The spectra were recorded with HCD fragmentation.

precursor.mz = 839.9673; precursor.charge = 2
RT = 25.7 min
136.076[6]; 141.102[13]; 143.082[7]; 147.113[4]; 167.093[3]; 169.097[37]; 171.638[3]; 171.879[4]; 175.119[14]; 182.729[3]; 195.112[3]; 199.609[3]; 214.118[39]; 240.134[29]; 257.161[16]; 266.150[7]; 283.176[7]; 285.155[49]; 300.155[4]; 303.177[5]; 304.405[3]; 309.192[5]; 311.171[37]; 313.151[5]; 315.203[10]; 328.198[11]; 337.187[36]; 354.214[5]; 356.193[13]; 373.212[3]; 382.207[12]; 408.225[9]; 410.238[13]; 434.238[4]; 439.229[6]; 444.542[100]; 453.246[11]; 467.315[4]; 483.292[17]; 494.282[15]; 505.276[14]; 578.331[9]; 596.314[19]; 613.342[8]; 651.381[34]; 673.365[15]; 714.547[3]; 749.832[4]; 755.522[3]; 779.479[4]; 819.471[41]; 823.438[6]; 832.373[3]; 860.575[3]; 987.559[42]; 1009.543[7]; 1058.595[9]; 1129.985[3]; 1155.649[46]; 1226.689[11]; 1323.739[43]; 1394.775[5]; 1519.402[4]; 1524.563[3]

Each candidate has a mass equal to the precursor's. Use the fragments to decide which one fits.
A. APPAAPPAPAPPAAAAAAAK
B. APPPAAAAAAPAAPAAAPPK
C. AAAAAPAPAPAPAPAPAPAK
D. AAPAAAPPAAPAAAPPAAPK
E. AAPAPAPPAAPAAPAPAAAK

Final answer: C, AAAAAPAPAPAPAPAPAPAK.

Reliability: confident
Interpreted peaks:
  147.113 y1
  315.203 y3
  483.292 y5
  651.381 y7
  819.471 y9
  987.559 y11
  494.282 y11(2+)
  1058.595 y12
  1155.649 y13
  578.331 y13(2+)
  1226.689 y14
  1323.739 y15
  1394.775 y16
  143.082 b2
  214.118 b3
  285.155 b4
  356.193 b5
  453.246 b6
  257.161 a4
  328.198 a5
  141.102 internal AP-CO
  169.097 internal AP
  240.134 internal AAP
  266.150 internal PAP
  311.171 internal AAAP
  337.187 internal APAP
  434.238 internal PAPAP
  505.276 internal PAPAPA